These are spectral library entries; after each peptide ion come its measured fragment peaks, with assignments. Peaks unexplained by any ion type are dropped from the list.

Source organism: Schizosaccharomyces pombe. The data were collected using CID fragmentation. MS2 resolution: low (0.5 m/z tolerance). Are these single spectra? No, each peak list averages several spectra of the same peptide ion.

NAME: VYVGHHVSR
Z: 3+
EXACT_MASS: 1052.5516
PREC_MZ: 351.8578
       MZ     Abund     label
-----------------------------
   136.20         3 immonium Y
   235.10        16        a2
   263.00        11        b2
   318.20         4     y5 2+
   343.30         4    y3-H2O
   387.30         5 y7-H2O 2+
   396.30       100     y7 2+
   477.90        24     y8 2+
   498.20         3        y4
//
Conf.: 0.99

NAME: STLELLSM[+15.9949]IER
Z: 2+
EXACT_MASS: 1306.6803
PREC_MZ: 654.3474
       MZ     Abund     label
-----------------------------
   284.20         5    b3-H2O
   286.20         3    y2-H2O
   304.20        34        y2
   403.30         5        a4
   413.30         7    b4-H2O
   417.30        41        y3
   431.20         8        b4
   432.20         3    b4 M+1
   526.30        18    b5-H2O
   544.30        19        b5
   545.30         6    b5 M+1
   560.40        18     y9 2+
   564.30        40        y4
   629.40         7        a6
   633.30        13    y5-H2O
   639.30        17    b6-H2O
   645.20        36 precursor-H2O 2+
   716.40         4        a7
   744.50        15        b7
   764.40        67        y6
   765.30         4    y6 M+1
   877.50        36        y7
   891.40        26        b8
   986.50        12    b9-H2O
  1004.40        52        b9
  1006.50        19        y8
  1119.60         4        y9
  1133.40       100       b10
  1134.40         8   b10 M+1
//
Conf.: 0.99